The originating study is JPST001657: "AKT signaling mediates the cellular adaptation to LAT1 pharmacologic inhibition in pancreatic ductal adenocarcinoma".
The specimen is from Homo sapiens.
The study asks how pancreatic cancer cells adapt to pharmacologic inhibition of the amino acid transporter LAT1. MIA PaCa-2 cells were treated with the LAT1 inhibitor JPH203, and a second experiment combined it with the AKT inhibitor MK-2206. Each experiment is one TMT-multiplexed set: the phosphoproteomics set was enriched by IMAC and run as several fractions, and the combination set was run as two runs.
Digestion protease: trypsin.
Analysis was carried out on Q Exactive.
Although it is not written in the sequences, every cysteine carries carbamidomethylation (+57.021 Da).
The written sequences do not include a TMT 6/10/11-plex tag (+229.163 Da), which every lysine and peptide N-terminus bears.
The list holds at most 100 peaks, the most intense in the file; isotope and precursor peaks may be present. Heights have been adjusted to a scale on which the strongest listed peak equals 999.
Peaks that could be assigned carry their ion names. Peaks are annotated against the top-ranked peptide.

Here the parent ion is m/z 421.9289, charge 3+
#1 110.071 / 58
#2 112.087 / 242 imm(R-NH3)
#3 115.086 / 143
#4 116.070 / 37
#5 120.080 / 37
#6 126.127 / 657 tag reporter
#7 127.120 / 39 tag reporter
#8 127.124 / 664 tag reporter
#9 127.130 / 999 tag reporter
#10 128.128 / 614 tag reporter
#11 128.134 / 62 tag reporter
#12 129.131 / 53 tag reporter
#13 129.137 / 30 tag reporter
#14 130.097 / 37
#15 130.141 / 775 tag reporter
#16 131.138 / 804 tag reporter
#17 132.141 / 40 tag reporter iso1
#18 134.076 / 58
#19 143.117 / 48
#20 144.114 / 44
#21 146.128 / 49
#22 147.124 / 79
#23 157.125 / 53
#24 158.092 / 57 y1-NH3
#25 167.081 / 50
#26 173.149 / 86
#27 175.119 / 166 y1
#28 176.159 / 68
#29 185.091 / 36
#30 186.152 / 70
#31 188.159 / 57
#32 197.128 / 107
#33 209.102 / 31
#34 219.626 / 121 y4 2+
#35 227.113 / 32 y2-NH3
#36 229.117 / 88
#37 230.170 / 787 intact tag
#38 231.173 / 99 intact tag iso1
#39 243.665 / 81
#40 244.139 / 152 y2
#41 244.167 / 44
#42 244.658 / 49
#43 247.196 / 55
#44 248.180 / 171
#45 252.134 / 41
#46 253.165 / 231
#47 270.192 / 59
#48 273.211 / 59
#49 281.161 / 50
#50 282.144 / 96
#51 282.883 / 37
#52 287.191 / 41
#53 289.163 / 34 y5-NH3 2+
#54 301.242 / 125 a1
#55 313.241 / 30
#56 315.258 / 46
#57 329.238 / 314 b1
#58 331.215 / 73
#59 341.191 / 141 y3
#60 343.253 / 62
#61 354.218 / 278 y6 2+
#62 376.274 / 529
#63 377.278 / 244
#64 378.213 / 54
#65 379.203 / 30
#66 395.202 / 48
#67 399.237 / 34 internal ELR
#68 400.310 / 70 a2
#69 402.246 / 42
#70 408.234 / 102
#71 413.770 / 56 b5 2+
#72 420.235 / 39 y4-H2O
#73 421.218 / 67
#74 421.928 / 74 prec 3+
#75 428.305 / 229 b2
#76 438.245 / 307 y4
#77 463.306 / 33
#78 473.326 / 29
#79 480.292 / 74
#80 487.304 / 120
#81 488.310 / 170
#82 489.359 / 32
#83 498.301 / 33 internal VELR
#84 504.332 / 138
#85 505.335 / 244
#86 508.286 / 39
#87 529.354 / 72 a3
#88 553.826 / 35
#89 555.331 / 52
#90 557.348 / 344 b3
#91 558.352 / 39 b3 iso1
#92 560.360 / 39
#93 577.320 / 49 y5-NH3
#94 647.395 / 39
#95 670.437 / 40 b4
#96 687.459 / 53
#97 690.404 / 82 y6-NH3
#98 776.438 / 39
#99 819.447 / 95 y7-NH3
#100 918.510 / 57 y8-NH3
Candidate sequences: {"VVELRPPS[Dehydrated]R": "probable"}
Modifications: dehydration on S8
Molecular formula: C54[13C]4H99N16[15N]O14
Error: -1.0 ppm
Explained intensity: 65%
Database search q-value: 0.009
Source protein: PHD and RING finger domain-containing protein 1 (PHRF1, Q9P1Y6)
Location: 984-992
Species: Homo sapiens
Neutral mass: 1262.765 Da
Order taken from the database: none